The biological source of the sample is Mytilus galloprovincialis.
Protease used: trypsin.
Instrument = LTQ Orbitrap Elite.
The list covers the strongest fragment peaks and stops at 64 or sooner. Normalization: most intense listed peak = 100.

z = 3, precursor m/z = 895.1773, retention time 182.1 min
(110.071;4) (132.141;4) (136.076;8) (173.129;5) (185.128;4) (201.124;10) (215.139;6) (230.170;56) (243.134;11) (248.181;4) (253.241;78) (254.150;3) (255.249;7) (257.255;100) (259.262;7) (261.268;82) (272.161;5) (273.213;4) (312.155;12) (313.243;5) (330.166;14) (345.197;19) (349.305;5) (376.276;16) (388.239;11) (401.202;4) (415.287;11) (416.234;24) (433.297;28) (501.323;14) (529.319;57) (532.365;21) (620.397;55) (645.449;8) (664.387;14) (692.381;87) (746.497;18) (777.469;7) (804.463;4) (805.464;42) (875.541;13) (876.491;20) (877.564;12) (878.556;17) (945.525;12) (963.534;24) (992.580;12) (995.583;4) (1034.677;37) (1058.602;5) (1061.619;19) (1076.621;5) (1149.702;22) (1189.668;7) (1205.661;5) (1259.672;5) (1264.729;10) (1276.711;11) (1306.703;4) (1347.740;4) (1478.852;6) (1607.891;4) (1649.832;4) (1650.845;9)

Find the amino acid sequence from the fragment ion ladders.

Precursor m/z 895.1773, charge 3+, neutral mass 2682.510 Da.

The y-ion series, read from the C-terminus, with a start of 19.018 (water plus a proton):
y1 376.276: +357.258 = K(+229.16)
y3 620.397: +244.121 = a gap (could be F + P, or L/I + M, in either order)
y5 1034.677: +414.280 = a gap (could be G + K(+229.16), in either order)
y6 1149.702: +115.025 = a gap consistent with D
y7 1264.729: +115.027 = D
y9 1478.852: +214.123 = a gap (could be L/I + T, in either order)
y10 1607.891: +129.039 = E
What remains between the final y ion and the whole peptide (MH+)? 1075.63 = a stretch that the mass alone does not identify

b series, read from the N-terminus, beginning at a proton (1.007):
b1 345.197: +344.190 = D with the terminal +229.16
b2 416.234: +71.037 = A
b3 529.319: +113.085 = L/I
b4 692.381: +163.062 = Y
b5 805.464: +113.083 = L/I
b7 963.534: +158.070 = a gap (could be A + S, or G + T, in either order)
b8 1076.621: +113.087 = L/I
b9 1205.661: +129.040 = E
b10 1306.703: +101.042 = T
b 1649.832: +343.129 = a stretch that the mass alone does not identify

From b 1306.703, y 1264.729 and the neutral mass: 113.09 = L/I

Together the steps give (tmt)-DALYL[gap 158.070]LETLD[gap 115.025][gap 414.280][gap 244.121]K(tmt), with each open stretch written as its mass. L stands for leucine or isoleucine, which have the same mass.

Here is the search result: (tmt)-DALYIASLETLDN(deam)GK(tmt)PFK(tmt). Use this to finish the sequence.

158.070 Da is AS, whose residues add up to 158.069.
115.025 Da is N(deam), whose residues add up to 115.027.
414.280 Da is GK(tmt), whose residues add up to 414.279.
244.121 Da is PF, whose residues add up to 244.121.
The whole peptide comes to 2682.509 Da, against 2682.510 measured.

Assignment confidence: almost certain
Assignments: b4 = 692.381 | b3 = 529.319 | tag ion = 230.170 | y3 = 620.397 | b5 = 805.464 | y5 = 1034.677 | b7 = 963.534 | b2 = 416.234 | y6 = 1149.702 | b1 = 345.197 | y1 = 376.276 | internal SLE = 330.166 | a4 = 664.387 | a3 = 501.323 | b7-18 = 945.525 | internal SLE-18 = 312.155 | internal GK(tmt) = 415.287 | a2 = 388.239 | internal LE = 243.134 | y7 = 1264.729 | internal SL = 201.124 | imm. Y = 136.076 | a5 = 777.469 | y9 = 1478.852 | internal TL = 215.139 | b8-18 = 1058.602 | internal IAS = 272.161 | internal SL-28 = 173.129 | b9 = 1205.661 | b8 = 1076.621 | y10 = 1607.891 | y10(2+) = 804.463 | internal AL = 185.128 | b13 = 1649.832 | internal ASLE = 401.202 | b10 = 1306.703 | internal IAS-18 = 254.150